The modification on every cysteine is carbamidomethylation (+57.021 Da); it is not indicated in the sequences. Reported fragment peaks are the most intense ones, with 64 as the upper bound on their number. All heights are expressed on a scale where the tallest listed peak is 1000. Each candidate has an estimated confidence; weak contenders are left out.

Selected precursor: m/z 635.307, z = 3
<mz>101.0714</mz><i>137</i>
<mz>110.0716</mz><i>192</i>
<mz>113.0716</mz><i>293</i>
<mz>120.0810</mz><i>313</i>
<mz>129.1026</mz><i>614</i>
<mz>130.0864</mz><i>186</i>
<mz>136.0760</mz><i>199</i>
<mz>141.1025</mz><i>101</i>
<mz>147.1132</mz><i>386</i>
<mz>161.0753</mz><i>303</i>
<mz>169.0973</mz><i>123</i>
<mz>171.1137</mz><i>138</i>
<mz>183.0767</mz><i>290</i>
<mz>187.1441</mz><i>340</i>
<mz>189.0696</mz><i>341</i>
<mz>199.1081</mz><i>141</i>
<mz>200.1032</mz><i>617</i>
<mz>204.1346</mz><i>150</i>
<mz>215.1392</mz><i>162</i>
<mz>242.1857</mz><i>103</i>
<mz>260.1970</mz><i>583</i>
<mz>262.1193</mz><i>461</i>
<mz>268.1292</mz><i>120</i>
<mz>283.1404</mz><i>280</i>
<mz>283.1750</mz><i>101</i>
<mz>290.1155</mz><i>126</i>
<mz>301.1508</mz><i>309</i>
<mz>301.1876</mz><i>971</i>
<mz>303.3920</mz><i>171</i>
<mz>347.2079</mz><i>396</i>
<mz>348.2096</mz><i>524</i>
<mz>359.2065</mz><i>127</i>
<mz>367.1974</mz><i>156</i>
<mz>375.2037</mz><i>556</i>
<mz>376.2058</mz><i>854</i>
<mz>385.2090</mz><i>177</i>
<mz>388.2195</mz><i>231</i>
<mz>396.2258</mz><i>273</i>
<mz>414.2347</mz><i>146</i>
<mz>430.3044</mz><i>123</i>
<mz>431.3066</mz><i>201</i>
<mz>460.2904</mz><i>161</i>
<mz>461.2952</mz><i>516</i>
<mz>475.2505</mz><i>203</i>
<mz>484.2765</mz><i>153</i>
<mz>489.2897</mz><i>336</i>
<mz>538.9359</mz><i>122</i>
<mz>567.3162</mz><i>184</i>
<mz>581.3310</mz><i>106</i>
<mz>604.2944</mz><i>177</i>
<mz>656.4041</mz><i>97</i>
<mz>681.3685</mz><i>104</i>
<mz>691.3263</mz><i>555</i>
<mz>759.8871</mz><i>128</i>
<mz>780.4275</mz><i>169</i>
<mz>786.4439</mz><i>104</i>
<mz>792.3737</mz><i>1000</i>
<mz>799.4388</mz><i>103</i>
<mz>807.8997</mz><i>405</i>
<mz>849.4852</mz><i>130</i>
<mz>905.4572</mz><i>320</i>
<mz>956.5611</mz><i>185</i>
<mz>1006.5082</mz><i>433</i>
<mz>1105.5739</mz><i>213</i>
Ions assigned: 110.0716 [H immonium]; 120.0810 [F immonium]; 129.1026 [y1-H2O]; 130.0864 [y1-NH3]; 147.1132 [y1]; 161.0753 [a2]; 189.0696 [b2]; 262.1193 [a3]; 290.1155 [b3]; 460.2904 [y4]; 538.9359 [y14^3]; 807.8997 [y14^2]; 849.4852 [y7]
Putative IDs:
* GMTPAEAEMHFLENAKK (0.90)
Modified residues: none
Intensity explained: 21%
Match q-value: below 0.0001
Source protein: Band 4.1-like protein 3 (EPB41L3, Q9Y2J2)
Position in protein: 276-292
Order taken from the database: G1-M2, P4-H10, F11-E13, N14-K16

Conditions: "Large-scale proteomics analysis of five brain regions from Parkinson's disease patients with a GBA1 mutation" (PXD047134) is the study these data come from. The material is from Homo sapiens. Conditions of this sample: material: brain tissue; clinical group: idiopathic Parkinson's disease. Digestion protease: trypsin. Acquired on Q Exactive HF with HCD.